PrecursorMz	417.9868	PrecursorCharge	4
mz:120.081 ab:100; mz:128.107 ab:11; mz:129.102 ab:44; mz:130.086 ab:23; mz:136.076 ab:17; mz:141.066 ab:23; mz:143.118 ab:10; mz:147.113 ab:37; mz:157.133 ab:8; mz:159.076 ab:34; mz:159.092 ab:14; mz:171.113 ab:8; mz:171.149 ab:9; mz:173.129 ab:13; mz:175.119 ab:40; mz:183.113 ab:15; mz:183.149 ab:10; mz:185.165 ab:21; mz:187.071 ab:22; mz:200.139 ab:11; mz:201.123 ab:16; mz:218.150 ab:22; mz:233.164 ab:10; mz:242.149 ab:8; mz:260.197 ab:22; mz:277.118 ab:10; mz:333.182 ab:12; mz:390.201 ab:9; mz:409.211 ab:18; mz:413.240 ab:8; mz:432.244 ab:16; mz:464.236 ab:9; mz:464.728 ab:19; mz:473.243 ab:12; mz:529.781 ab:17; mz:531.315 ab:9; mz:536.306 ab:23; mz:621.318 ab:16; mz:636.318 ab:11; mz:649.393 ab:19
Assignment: (ac)-LKEVVLQVEEERR
Probability: 0.40
Annotated peaks: 128.107 is a1 | 175.119 is y1 | 409.211 is y6++ | 413.240 is b3 | 464.236 is y7-H2O++ | 464.728 is y7-NH3++ | 473.243 is y7++ | 529.781 is y8++

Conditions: The material is from Homo sapiens. Proteolysis: trypsin. Instrument and fragmentation method: Q Exactive HF, HCD.